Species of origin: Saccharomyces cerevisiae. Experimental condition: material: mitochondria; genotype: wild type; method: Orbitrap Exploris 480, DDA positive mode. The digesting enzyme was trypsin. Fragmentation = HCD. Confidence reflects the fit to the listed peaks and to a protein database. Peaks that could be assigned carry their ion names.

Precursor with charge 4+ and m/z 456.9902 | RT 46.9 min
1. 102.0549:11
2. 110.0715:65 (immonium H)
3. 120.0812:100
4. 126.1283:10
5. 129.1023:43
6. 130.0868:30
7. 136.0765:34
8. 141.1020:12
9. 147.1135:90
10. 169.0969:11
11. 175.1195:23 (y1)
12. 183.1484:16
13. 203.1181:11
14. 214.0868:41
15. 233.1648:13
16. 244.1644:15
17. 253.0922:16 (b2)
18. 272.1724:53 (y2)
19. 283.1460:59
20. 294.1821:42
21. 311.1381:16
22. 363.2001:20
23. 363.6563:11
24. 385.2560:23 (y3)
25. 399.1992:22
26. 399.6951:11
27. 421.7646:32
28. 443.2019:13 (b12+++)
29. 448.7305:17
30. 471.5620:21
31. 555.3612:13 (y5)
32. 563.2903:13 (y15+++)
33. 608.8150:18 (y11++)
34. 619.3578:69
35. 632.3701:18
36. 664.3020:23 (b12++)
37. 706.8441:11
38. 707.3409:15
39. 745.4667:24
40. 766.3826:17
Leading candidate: HDLDKEINLGPGILPR + a calcium ion in place of two protons (+37.947 Da) (site open)
Posterior probability: 90%
Source protein: 2-oxoglutarate dehydrogenase, mitochondrial (KGD1, P20967); Residues: 171-186; Observed mass: 1823.932 Da